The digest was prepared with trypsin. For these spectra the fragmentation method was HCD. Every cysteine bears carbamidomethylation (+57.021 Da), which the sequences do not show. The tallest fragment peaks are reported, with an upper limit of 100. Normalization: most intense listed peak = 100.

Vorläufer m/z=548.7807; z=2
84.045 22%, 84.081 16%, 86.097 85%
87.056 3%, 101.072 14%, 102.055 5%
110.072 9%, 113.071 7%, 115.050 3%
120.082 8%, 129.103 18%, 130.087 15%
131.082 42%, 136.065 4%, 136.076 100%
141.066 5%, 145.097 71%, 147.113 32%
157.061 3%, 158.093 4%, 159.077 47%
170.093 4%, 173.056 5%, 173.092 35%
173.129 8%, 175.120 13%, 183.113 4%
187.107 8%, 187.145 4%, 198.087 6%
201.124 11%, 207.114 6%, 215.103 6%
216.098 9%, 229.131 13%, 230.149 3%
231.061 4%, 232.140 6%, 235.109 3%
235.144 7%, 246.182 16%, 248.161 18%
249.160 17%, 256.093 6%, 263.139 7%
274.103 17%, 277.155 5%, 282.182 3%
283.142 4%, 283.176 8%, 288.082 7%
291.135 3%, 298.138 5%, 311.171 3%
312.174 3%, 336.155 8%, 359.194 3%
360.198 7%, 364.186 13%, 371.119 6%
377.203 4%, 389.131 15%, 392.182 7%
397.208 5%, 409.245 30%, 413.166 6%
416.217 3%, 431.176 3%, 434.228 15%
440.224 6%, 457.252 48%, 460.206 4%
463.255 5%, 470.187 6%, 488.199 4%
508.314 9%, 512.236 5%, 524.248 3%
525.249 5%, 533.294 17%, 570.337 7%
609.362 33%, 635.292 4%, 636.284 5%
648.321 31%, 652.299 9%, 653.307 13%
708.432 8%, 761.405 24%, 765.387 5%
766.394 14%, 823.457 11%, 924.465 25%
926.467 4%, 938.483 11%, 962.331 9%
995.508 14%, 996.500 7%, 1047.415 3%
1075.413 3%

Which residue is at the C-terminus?
K, lysine.

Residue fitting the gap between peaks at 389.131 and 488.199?
A residue mass of 99.068, that of valine (V), matches the observed gap of 99.068.

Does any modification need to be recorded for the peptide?
No, none to report.

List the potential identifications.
{"TGDDVTVYVK": "99%"}

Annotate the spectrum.
84.081 -> Imm-K-NH3; 129.103 -> y1-H2O; 130.087 -> y1-NH3; 131.082 -> a2; 136.076 -> Imm-Y; 141.066 -> b2-H2O; 147.113 -> y1; 159.077 -> b2; 246.182 -> y2; 256.093 -> b3-H2O; 274.103 -> b3; 288.082 -> int(GDD); 364.186 -> int(TVY); 371.119 -> b4-H2O; 389.131 -> b4; 409.245 -> y3; 431.176 -> int(DDVT); 460.206 -> a5; 463.255 -> int(VTVY); 470.187 -> b5-H2O; 488.199 -> b5; 508.314 -> y4; 609.362 -> y5; 708.432 -> y6; 823.457 -> y7; 938.483 -> y8; 995.508 -> y9
Probably co-isolated: VYHDCDDGIIPGQR (3+, m/z 548.92): 175.120 -> y1; 263.139 -> b2; 360.198 -> y3; 457.252 -> y4; 570.337 -> y5; 962.331 -> b8; 1075.413 -> b9